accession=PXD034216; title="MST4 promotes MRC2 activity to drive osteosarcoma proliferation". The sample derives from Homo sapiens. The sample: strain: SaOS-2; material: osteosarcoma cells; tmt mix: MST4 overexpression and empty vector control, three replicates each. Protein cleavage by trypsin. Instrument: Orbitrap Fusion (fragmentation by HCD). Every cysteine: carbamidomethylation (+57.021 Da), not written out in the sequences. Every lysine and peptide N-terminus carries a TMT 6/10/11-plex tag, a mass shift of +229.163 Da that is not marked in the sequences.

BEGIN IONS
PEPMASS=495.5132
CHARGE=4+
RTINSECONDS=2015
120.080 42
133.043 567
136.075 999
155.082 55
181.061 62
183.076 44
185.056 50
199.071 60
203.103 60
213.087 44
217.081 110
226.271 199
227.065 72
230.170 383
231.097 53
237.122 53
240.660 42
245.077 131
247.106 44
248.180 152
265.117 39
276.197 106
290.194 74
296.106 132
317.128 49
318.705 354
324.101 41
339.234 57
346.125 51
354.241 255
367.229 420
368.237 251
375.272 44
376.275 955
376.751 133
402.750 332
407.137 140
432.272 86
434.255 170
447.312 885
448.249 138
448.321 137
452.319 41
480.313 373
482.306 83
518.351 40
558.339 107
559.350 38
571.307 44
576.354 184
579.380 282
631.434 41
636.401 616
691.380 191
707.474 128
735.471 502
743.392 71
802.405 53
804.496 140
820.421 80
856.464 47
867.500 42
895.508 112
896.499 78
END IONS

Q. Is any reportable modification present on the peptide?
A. No, nothing to report.

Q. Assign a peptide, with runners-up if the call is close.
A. HLVGVCYTEDEAK
P(correct): 99%

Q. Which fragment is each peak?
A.
* 133.043 = immonium C(cam)
* 136.075 = immonium Y
* 203.103 = int(TE-CO)
* 213.087 = int(TE-H2O)
* 217.081 = int(ED-CO)
* 227.065 = int(ED-H2O)
* 230.170 = cleaved tag
* 231.097 = int(TE)
* 237.122 = int(YT-CO)
* 240.660 = b2²⁺
* 245.077 = int(ED)
* 247.106 = int(YT-H2O)
* 265.117 = int(YT)
* 290.194 = b3²⁺
* 296.106 = int(CY-CO)
* 317.128 = int(GVC)
* 318.705 = b4²⁺
* 324.101 = int(CY)
* 339.234 = a1
* 346.125 = int(TED)
* 367.229 = b1
* 368.237 = b5²⁺
* 376.275 = y1
* 447.312 = y2
* 448.249 = b6²⁺
* 452.319 = a2
* 480.313 = b2
* 558.339 = y3-H2O
* 571.307 = b8-H2O²⁺
* 576.354 = y3
* 579.380 = b3
* 636.401 = b4
* 691.380 = y4
* 707.474 = a5
* 735.471 = b5
* 820.421 = y5
* 867.500 = a6
* 895.508 = b6

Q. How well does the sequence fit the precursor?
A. The theoretical m/z is 495.5132, which gives an error of +0.1 ppm.

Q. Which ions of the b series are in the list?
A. b1, b2, b3, b4, b5 and b6.

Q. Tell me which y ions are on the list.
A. y1, y2, y3, y4 and y5.

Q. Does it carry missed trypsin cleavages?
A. No missed sites.